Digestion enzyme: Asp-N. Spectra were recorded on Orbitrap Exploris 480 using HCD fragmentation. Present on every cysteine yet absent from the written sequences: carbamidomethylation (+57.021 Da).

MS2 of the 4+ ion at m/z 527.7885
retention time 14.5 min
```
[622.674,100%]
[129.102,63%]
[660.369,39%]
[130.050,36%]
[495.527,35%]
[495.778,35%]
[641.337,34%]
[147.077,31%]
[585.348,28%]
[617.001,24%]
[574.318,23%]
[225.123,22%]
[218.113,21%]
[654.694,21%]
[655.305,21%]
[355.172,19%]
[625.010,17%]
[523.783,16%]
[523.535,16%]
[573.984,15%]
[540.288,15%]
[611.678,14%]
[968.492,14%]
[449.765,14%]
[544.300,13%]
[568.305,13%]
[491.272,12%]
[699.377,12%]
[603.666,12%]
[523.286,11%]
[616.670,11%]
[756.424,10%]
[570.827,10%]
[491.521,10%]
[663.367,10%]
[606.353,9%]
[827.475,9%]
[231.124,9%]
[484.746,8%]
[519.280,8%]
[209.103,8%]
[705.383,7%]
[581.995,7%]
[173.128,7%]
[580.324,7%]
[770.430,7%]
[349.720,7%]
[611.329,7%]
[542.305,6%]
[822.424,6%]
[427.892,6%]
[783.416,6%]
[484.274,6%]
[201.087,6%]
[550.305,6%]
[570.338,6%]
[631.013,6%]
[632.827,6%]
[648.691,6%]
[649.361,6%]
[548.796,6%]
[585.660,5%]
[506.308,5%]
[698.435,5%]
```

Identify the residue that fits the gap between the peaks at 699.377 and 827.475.
Between the peaks lies a gap of 128.098, matching lysine (K), for which the residue mass is 128.095.

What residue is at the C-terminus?
That is glutamine (Q).

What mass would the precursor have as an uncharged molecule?
2107.125 Da, the result of (m/z minus 1.00728) times 4.

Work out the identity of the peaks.
147.077  y1 +Q
218.113  y2 +A
355.172  y3 +H
540.288  y5 +GK
783.416  y7 +KD
968.492  y10 +GGA
484.746  y10^2
548.796  y11^2 +K
641.337  y14^2 +GGA
427.892  y14^3
705.383  y15^2 +K
603.666  y19^3
622.674  y20^3 +G
660.369  y21^3 +L
495.527  y21^4
130.050  b1 +[+42.0106]-S
699.377  b7
827.475  b8 +K
570.827  b12^2
663.367  b15^2 +GGA
631.013  b20^3
654.694  b21^3 +A
201.087  y2-NH3
632.827  y14-NH3^2
225.123  b2-H2O
580.324  b6-H2O
523.286  precursor-H2O^4
523.535  precursor-NH3^4
209.103  int HA
495.778  y21^4 isotope
523.783  precursor-NH3^4 isotope

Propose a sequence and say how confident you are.
[+42.0106]-SLGARATKGGAKGGAKDGKHAQ
Confidence: 99%